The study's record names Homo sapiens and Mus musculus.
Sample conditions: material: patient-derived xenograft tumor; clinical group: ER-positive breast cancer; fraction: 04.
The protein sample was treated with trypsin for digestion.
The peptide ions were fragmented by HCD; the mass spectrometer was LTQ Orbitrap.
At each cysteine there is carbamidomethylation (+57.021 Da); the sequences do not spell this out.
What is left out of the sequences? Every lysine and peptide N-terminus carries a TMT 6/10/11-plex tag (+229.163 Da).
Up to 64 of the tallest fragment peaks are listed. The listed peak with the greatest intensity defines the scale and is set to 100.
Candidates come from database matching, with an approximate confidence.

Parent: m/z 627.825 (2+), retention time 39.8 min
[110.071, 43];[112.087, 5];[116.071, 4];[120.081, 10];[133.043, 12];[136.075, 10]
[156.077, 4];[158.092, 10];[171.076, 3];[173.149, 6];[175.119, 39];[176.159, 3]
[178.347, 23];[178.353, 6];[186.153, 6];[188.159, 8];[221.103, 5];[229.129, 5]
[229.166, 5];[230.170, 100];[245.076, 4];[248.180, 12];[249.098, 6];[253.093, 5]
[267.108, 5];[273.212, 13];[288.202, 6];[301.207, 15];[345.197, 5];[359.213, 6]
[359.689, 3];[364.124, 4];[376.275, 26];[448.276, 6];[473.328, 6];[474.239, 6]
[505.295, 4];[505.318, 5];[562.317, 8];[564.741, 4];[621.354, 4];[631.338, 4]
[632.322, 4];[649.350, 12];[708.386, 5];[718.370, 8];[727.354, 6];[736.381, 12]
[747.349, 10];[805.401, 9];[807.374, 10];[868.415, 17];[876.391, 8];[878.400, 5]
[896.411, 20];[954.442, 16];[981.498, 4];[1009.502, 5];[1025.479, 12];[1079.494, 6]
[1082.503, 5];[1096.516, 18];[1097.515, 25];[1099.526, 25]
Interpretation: AFGGSSCLAR
Reliability: near certain, 99%
Modified residues: only the fixed ones
Elemental formula: C50[13C]4H88N15[15N]O16S
Calculated mass: 1253.6389 Da
Matched intensity: 49%
Backbone bonds with an ion: 9 of 9
Stretches of unproven order: none
Ion assignments:
m/z 112.09: imm. R-NH3
m/z 120.08: imm. F
m/z 133.04: imm. C(cam)
m/z 158.09: y1-NH3
m/z 175.12: y1
m/z 229.13: y2-NH3
m/z 230.17: intact tag
m/z 273.21: a1
m/z 301.21: b1
m/z 448.28: b2
m/z 505.30: b3
m/z 562.32: b4
m/z 621.35: a5
m/z 631.34: b5-H2O
m/z 649.35: b5
m/z 708.39: a6
m/z 718.37: b6-H2O
m/z 736.38: b6
m/z 807.37: y8
m/z 868.42: a7
m/z 878.40: b7-H2O
m/z 896.41: b7
m/z 954.44: y9
m/z 981.50: a8
m/z 1009.50: b8